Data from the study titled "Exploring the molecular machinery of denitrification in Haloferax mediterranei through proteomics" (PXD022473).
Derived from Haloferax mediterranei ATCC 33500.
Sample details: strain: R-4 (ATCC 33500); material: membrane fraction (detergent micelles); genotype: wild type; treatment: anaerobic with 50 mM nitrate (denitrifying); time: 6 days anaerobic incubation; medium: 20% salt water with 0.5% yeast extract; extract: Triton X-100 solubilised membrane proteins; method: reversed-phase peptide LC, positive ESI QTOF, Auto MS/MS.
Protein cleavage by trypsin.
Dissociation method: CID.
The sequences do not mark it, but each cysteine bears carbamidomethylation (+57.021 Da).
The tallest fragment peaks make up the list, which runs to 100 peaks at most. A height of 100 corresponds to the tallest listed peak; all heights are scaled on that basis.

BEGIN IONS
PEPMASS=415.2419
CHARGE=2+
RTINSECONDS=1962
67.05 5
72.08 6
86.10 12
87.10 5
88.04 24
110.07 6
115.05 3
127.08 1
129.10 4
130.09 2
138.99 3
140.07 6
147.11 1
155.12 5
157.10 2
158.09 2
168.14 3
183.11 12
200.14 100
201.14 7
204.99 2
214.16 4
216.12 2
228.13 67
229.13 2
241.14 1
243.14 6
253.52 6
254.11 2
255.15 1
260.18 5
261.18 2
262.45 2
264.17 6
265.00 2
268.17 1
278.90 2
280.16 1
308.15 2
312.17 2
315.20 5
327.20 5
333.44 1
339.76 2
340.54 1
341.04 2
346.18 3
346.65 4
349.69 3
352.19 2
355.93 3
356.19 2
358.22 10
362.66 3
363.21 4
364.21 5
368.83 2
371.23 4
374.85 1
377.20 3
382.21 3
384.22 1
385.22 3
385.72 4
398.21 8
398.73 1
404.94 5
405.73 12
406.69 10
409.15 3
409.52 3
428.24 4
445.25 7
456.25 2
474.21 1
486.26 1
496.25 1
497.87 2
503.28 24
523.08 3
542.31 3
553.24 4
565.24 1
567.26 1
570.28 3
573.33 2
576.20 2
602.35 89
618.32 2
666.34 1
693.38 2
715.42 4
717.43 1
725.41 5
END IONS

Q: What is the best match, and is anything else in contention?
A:
1. NIVGGELK 95%

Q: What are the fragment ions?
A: 147.11 y1, 503.28 y5, 602.35 y6, 715.42 y7, 358.22 y7^2, 228.13 b2, 327.20 b3, 384.22 b4, 570.28 b6, 129.10 y1-H2O, 130.09 y1-NH3, 371.23 y3-H2O, 428.24 y4-H2O, 486.26 y5-NH3, 243.14 y5-H2O^2, 666.34 b7-NH3, 200.14 a2, 115.05 GG internal, 72.08 imm(V), 86.10 imm(L/I)